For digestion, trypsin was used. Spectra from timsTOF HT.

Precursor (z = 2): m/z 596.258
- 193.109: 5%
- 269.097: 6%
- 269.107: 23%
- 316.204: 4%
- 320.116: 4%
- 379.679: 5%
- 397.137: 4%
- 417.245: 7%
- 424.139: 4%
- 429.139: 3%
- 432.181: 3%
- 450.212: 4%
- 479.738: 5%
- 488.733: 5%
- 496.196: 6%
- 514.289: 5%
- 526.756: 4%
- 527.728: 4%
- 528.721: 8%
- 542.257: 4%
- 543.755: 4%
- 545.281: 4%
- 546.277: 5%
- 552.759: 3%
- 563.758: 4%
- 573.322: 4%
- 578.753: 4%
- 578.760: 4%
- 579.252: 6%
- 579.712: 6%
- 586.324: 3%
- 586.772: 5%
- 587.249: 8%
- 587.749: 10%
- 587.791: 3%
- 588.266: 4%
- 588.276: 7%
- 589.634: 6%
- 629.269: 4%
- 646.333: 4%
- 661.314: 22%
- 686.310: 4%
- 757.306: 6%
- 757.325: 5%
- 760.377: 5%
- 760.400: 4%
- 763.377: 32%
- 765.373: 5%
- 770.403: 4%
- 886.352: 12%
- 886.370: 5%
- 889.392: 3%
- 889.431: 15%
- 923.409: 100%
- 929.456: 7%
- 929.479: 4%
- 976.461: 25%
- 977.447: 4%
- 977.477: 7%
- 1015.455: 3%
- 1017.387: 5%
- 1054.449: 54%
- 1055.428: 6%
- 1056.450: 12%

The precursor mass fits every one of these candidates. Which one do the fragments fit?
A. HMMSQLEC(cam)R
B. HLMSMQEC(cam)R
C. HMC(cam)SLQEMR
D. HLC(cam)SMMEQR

Answer: C
The b and y ions that match come to 5 for A, 3 for B, 9 for C and 3 for D.

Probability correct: 0.99
Interpreted peaks: 763.377: y(6), 923.409: y(7), 1054.449: y(8), 527.728: y(8)++, 269.107: b(2), 429.139: b(3), 757.306: b(6), 886.352: b(7), 1017.387: b(8), 587.249: precursor-H2O++, 587.749: precursor-NH3++